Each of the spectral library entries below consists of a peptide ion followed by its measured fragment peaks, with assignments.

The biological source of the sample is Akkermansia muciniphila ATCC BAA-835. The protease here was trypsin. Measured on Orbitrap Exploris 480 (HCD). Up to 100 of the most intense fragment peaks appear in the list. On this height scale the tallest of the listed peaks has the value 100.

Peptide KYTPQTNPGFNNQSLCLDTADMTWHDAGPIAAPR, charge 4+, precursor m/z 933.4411
101.071 / 13 (Imm-Q), 103.722 / 15, 110.071 / 10 (Imm-H), 120.081 / 30 (Imm-F), 129.102 / 31, 136.076 / 23 (Imm-Y), 185.128 / 10 (int. IA), 219.134 / 21, 226.118 / 20 (int. PQ), 234.124 / 16 (int. FN-CO)
262.119 / 33 (int. FN), 272.172 / 20 (y2), 289.162 / 13, 292.165 / 11 (b2), 329.182 / 10 (int. QSL), 333.156 / 34, 343.208 / 18 (y3), 393.215 / 41 (b3), 414.248 / 11 (y4), 416.193 / 13 (int. NPGF)
441.209 / 19 (int. PQTN), 502.766 / 18 (y10++), 517.276 / 11, 530.235 / 16 (int. PGFNN), 618.328 / 14 (b5), 624.392 / 13 (y6), 641.262 / 10, 658.295 / 14 (int. PGFNNQ), 681.408 / 29 (y7), 681.825 / 15 (b12++)
703.352 / 12, 711.851 / 19 (y13++), 719.368 / 18 (b6), 737.343 / 14 (b13-NH3++), 745.857 / 20 (b13++), 752.447 / 37 (y8), 769.362 / 19 (y14++), 771.857 / 12, 772.348 / 15, 780.861 / 19 (b14-NH3++)
784.380 / 10, 787.351 / 13, 789.375 / 15 (b14++), 790.382 / 22 (y22+++), 798.381 / 10, 804.880 / 17 (y15++), 805.383 / 22 (y15++ 13C), 815.399 / 14 (b7-H2O), 816.390 / 28 (b7-NH3), 821.400 / 11
825.378 / 11, 833.417 / 73 (b7), 855.408 / 49 (y16++), 867.469 / 45 (y9), 876.940 / 10, 891.427 / 21, 896.947 / 12, 897.430 / 19 (b16++), 912.926 / 54 (y17++), 913.431 / 83 (b8-NH3)
915.460 / 13, 916.450 / 14, 924.465 / 15, 925.448 / 14, 927.473 / 13, 929.458 / 13, 929.695 / 10, 956.491 / 11, 961.109 / 11, 961.446 / 30
961.759 / 21, 966.785 / 29 (y27+++), 969.463 / 44 (y18++), 969.978 / 100, 987.487 / 31 (b9), 1004.527 / 59 (y10), 1012.468 / 11 (y19-NH3++), 1020.970 / 98 (y19++), 1054.037 / 17, 1054.514 / 25
1055.502 / 11, 1077.515 / 56 (y20++), 1082.543 / 19, 1083.526 / 10, 1108.510 / 11, 1112.535 / 15, 1121.032 / 84 (y21++), 1134.556 / 24 (b10), 1141.531 / 37, 1143.554 / 10
1176.551 / 15 (y22-NH3++), 1177.038 / 15, 1185.558 / 17, 1190.606 / 30 (y11), 1242.584 / 17, 1248.597 / 14 (b11), 1254.613 / 10, 1291.659 / 21 (y12), 1299.604 / 12, 1422.689 / 10 (y13)
Posterior probability: 99%

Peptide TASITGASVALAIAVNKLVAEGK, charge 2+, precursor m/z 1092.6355
110.071 / 18, 120.081 / 100, 129.102 / 41 (y1-H2O), 136.076 / 15, 173.092 / 23 (b2), 204.134 / 25 (y2), 242.115 / 28 (b3-H2O), 260.124 / 28 (b3), 333.177 / 17 (y3), 355.198 / 25 (b4-H2O)
404.214 / 53 (y4), 412.219 / 14, 456.249 / 15 (b5-H2O), 474.259 / 16 (b5), 495.253 / 16, 503.284 / 23 (y5), 513.266 / 16 (b6-H2O), 566.292 / 25, 584.306 / 28 (b7-H2O), 602.314 / 17 (b7)
616.372 / 14 (y6), 653.329 / 16, 671.339 / 26 (b8-H2O), 689.349 / 14 (b8), 752.394 / 22, 770.407 / 35 (b9-H2O), 841.441 / 28 (b10-H2O), 856.501 / 13, 858.510 / 32 (y8), 859.471 / 30
890.436 / 16, 895.788 / 18, 896.117 / 34, 896.447 / 26, 906.541 / 17 (y19++), 907.037 / 27 (y19++ 13C), 954.530 / 19 (b11-H2O), 957.575 / 34 (y9), 1006.596 / 15 (y21++), 1007.093 / 21 (y21++ 13C)
1025.561 / 18 (b12-H2O), 1028.611 / 82 (y10), 1043.575 / 21 (b12), 1066.857 / 14, 1067.189 / 29, 1067.522 / 21, 1067.852 / 14, 1083.621 / 18 (parent-H2O++), 1084.592 / 23, 1086.215 / 15
1086.558 / 14, 1086.915 / 14, 1104.887 / 15, 1105.164 / 14, 1137.221 / 24, 1137.556 / 21, 1141.694 / 70 (y11), 1142.618 / 14, 1142.905 / 25, 1143.229 / 36
1143.582 / 22, 1158.550 / 15, 1180.891 / 26, 1181.229 / 22, 1181.572 / 17, 1186.577 / 42, 1186.912 / 47, 1187.244 / 25, 1212.730 / 83 (y12), 1224.563 / 14
1224.909 / 14, 1225.176 / 15, 1230.250 / 22, 1230.598 / 39, 1230.920 / 23, 1249.557 / 14, 1253.595 / 18, 1253.929 / 30, 1254.261 / 19, 1259.263 / 31
1259.605 / 39, 1259.932 / 30, 1292.273 / 23, 1292.604 / 17, 1297.612 / 29, 1297.950 / 27, 1298.282 / 28, 1325.844 / 51, 1326.288 / 15, 1331.276 / 16
1344.640 / 18, 1345.295 / 14, 1350.635 / 16, 1350.988 / 15, 1396.849 / 93 (y14), 1495.918 / 22 (y15), 1582.957 / 39 (y16), 1711.026 / 16 (y18), 1711.997 / 22, 1813.059 / 18
Posterior probability: 99%

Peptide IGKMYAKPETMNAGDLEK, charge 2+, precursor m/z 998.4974
107.336 / 2, 107.391 / 2, 110.891 / 10, 110.937 / 5, 110.948 / 15, 110.993 / 2, 111.003 / 8, 129.102 / 21 (y1-H2O), 130.086 / 2 (y1-NH3), 133.844 / 3
147.113 / 4 (y1), 148.061 / 3, 186.123 / 8 (int. GK), 200.140 / 2 (int. AK), 258.145 / 5 (y2-H2O), 276.155 / 5 (y2), 295.110 / 3 (int. MY), 299.209 / 10 (b3), 354.249 / 2, 363.204 / 3 (int. YAK)
366.147 / 5 (int. MYA), 389.239 / 11 (y3), 412.236 / 9 (b4-H2O), 430.248 / 22 (b4), 480.228 / 3 (int. GKMY), 494.243 / 4 (int. KMYA), 501.285 / 2, 504.263 / 3 (y4), 517.316 / 2, 533.304 / 2
551.262 / 3, 561.290 / 7 (y5), 565.315 / 4 (a5), 593.310 / 22 (b5), 622.339 / 2, 630.275 / 2, 632.324 / 8 (y6), 636.354 / 4 (a6), 664.348 / 35 (b6), 666.823 / 2 (y12++)
679.363 / 2, 682.846 / 3 (b12++), 683.352 / 6, 718.362 / 2 (b13++), 729.344 / 2 (y7-NH3), 746.375 / 7 (y7), 772.363 / 2, 775.384 / 2, 783.879 / 2 (y14++), 792.443 / 32 (b7)
804.380 / 12 (b15++), 816.310 / 6, 839.374 / 3, 840.381 / 3 (y15-H2O++), 843.424 / 2, 846.921 / 2, 849.404 / 8 (y15++), 860.921 / 4 (b16++), 869.421 / 5, 877.403 / 4 (y8)
901.436 / 3, 901.950 / 5, 913.441 / 6 (y16++), 915.947 / 3, 924.450 / 6, 925.443 / 12 (b17++), 933.947 / 10, 941.957 / 9 (y17++), 955.435 / 2, 956.987 / 5
957.481 / 10, 960.432 / 2 (y9-H2O), 965.474 / 6, 965.995 / 64, 975.969 / 2, 976.986 / 3, 978.462 / 6 (y9), 980.477 / 4, 988.993 / 12, 989.482 / 34 (parent-H2O++)
1018.539 / 3 (b9), 1058.455 / 4, 1107.501 / 3 (y10), 1155.616 / 3, 1156.619 / 4, 1186.542 / 6 (y11-H2O), 1204.552 / 100 (y11), 1204.910 / 3, 1250.612 / 3 (b11), 1314.655 / 2 (y12-H2O)
1315.634 / 2 (y12-NH3), 1332.646 / 19 (y12), 1364.680 / 3 (b12), 1403.682 / 18 (y13), 1435.712 / 2 (b13), 1566.745 / 11 (y14), 1607.749 / 6 (b15), 1608.783 / 3, 1697.781 / 3 (y15), 1698.827 / 2
Posterior probability: 99%

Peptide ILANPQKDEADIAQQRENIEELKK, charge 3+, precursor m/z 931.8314
103.540 / 19, 103.567 / 9, 103.577 / 26, 103.615 / 17, 103.645 / 10, 129.102 / 85 (y1-H2O), 130.086 / 9 (y1-NH3), 147.113 / 18 (y1), 199.180 / 38 (a2), 226.119 / 11
227.175 / 47 (b2), 235.119 / 8, 242.187 / 9, 275.208 / 22 (y2), 298.212 / 22 (b3), 299.173 / 8 (int. LAN), 354.215 / 9 (int. PQK), 388.291 / 15 (y3), 412.255 / 22 (b4), 517.335 / 10 (y4)
590.288 / 10, 608.277 / 9, 704.337 / 13, 711.334 / 14, 725.340 / 36, 734.376 / 8, 742.864 / 8, 791.397 / 29, 794.750 / 47, 799.945 / 36 (y13++)
804.376 / 20, 818.377 / 23, 827.092 / 13, 832.763 / 28 (y21+++), 851.753 / 10, 856.445 / 42 (y22+++), 861.886 / 11, 870.748 / 15, 874.440 / 39, 889.132 / 21
894.141 / 19 (y23+++), 903.404 / 13, 912.419 / 15, 914.437 / 8, 920.781 / 17, 921.128 / 10, 923.441 / 9, 925.827 / 19 (parent-H2O+++), 926.157 / 49 (parent-NH3+++), 926.798 / 55
927.112 / 68, 938.447 / 10, 952.950 / 11, 957.503 / 14 (y16++), 961.952 / 17, 973.503 / 12, 979.473 / 9, 990.465 / 11, 992.513 / 9 (b9-NH3), 997.992 / 8
1015.013 / 27 (y17++), 1047.007 / 11, 1054.521 / 11, 1074.556 / 21 (b19++), 1075.042 / 9, 1076.523 / 23, 1079.070 / 23 (y18++), 1104.016 / 8, 1114.613 / 10, 1118.567 / 8
1128.080 / 7, 1139.078 / 18 (b20++), 1140.565 / 14, 1143.091 / 9 (y19++), 1161.582 / 32, 1182.625 / 8 (y20-H2O++), 1183.112 / 14 (y20-NH3++), 1191.620 / 100 (y20++), 1195.597 / 24 (b11), 1203.599 / 37 (b21++)
1211.594 / 8, 1213.689 / 9, 1215.550 / 19, 1218.079 / 9, 1240.125 / 9 (y21-NH3++), 1246.631 / 12, 1248.629 / 14 (y21++), 1249.147 / 16, 1260.143 / 38 (b22++), 1261.622 / 11
1269.169 / 8, 1269.640 / 10, 1275.652 / 11 (y22-NH3++), 1276.135 / 14, 1284.161 / 26 (y22++), 1305.633 / 8, 1324.208 / 16, 1324.677 / 19, 1325.660 / 9, 1347.661 / 21
Posterior probability: 99%

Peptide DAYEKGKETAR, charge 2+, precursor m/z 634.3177
110.071 / 3, 125.394 / 2, 129.102 / 17, 136.076 / 57 (Imm-Y), 136.089 / 2, 159.076 / 9 (a2), 175.119 / 12 (y1), 187.072 / 8 (b2), 211.393 / 2, 240.134 / 14 (int. EK-H2O)
246.157 / 4 (y2), 258.145 / 4 (int. EK), 265.118 / 3 (int. YE-CO), 293.114 / 11 (int. YE), 305.113 / 5, 336.129 / 2, 347.205 / 11 (y3), 350.134 / 23 (b3), 354.142 / 3, 388.713 / 2
392.145 / 3, 395.232 / 25 (y7++), 418.203 / 2, 450.750 / 13 (y8-H2O++), 451.178 / 4, 457.246 / 5, 459.754 / 22 (y8++), 476.246 / 13 (y4), 479.173 / 10 (b4), 497.344 / 2
525.775 / 4, 541.207 / 2, 541.285 / 60 (y9++), 541.390 / 3, 569.291 / 6, 576.686 / 3, 576.803 / 54 (y10++), 581.796 / 4, 603.797 / 3, 604.341 / 11 (y5)
607.278 / 3 (b5), 612.310 / 2, 616.297 / 6, 617.287 / 2, 624.809 / 16, 625.309 / 51 (parent-H2O++), 661.363 / 100 (y6), 661.507 / 4, 664.292 / 3 (b6), 772.422 / 3
789.301 / 1, 789.457 / 59 (y7), 792.384 / 3 (b7), 896.455 / 9, 918.499 / 38 (y8), 921.431 / 3 (b8), 1081.567 / 10 (y9), 1092.513 / 3, 1093.516 / 5 (b10), 1110.523 / 3
Posterior probability: 99%